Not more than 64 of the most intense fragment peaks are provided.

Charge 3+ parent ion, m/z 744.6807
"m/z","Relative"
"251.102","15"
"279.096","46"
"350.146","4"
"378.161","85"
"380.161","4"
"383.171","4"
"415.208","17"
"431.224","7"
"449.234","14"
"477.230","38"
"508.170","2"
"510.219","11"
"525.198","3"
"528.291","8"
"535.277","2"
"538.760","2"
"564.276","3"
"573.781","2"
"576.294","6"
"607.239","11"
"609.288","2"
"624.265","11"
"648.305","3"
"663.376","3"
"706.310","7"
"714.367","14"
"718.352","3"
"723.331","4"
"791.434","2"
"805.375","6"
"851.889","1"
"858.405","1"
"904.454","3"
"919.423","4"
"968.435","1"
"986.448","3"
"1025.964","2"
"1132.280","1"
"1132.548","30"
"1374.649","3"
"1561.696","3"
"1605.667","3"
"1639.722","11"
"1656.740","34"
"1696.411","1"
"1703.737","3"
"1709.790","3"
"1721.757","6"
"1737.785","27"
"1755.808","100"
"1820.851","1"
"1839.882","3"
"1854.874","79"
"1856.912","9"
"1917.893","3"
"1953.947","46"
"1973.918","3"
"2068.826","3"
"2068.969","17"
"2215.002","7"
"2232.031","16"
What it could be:
1. YDVVVNAN(-17.03)QNPGTYWIHMK (35%)
2. YDVVVN(-17.03)ANQNPGTYWIHMK (35%)
3. none of these (30%)
Too few site-determining ions to place the modification firmly.
Fragment annotation, taking the likeliest candidate: 251.10 is a2 | 279.10 is b2 | 350.15 is internal YW | 378.16 is b3 | 415.21 is y3 | 449.23 is a4 | 477.23 is b4 | 528.29 is y4 | 564.28 is internal TYWI | 576.29 is b5 | 714.37 is y5 | 718.35 is internal PGTYWI | 919.42 is y16-NH3²⁺ | 968.44 is b9-H2O | 986.45 is b9 | 1132.55 is y9 | 1374.65 is y11 | 1639.72 is y14-NH3 | 1656.74 is y14 | 1737.79 is y15-H2O | 1755.81 is y15 | 1854.87 is y16 | 1953.95 is y17 | 2068.97 is y18 | 2232.03 is prec

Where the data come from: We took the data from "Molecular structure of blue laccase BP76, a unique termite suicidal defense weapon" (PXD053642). Source species: Neocapritermes taracua. The study determines the structure of the native blue laccase BP76 that termite workers store externally for suicidal colony defence. A single LC-MS/MS run of digested purified protein was used to characterise the modification product of a K189–C292 crosslink and to confirm suspected sequence mutations. Conditions of this sample: material: purified blue laccase BP76 protein; extract: LysC and trypsin digest. The peptides result from digestion with trypsin. Measured on timsTOF SCP.